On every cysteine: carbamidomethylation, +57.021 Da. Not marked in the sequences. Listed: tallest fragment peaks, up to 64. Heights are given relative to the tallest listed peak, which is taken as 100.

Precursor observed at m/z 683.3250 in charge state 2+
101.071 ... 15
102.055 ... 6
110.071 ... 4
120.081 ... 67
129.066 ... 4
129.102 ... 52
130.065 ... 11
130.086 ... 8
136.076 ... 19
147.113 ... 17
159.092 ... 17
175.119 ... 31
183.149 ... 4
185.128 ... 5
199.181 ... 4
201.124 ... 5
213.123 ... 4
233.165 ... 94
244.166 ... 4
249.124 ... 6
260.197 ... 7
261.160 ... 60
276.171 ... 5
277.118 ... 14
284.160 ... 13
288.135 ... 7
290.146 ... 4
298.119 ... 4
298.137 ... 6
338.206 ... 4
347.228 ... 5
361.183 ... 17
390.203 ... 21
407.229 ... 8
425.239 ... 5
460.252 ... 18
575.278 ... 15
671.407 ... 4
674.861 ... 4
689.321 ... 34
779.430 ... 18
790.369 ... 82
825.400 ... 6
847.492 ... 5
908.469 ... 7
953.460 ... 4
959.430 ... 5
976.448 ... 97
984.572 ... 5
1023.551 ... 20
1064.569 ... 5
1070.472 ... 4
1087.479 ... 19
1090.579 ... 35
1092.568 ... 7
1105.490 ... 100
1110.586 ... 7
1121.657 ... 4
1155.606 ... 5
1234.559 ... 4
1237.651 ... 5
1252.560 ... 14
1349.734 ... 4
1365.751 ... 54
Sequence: LFEWTNDVADR
P(correct): 0.99
PTMs: none | Backbone bonds with an ion: 10 of 10 | Observed mass: 1364.635 Da | Order not shown by the fragments: none
Explained peaks: 102.055 imm E; 120.081 imm F; 159.092 imm W; 175.119 y_1+; 233.165 a_2+; 249.124 int(FE-CO); 261.160 b_2+; 277.118 int(FE); 288.135 int(WT); 290.146 y_2+; 361.183 y_3+; 390.203 b_3+; 460.252 y_4+; 575.278 y_5+; 689.321 y_6+; 790.369 y_7+; 959.430 y_8-NH3+; 976.448 y_8+; 1087.479 y_9-H2O+; 1105.490 y_9+; 1234.559 y_10-H2O+; 1252.560 y_10+

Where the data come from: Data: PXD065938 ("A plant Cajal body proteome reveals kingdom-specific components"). Sample: Nicotiana benthamiana. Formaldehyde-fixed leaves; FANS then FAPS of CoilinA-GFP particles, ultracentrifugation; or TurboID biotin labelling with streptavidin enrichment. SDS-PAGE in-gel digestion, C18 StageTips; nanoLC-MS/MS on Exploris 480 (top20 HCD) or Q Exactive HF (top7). Sample details: material: leaf nuclear fractions and isolated Cajal bodies; extract: fluorescence-activated sorted nuclei and particles, crosslink reversed; method: label-free, Orbitrap Exploris 480, top20 HCD; pooled peak list. The proteins had been digested by trypsin. Where isotope peaks gave a fragment's charge, it was converted to its singly charged m/z.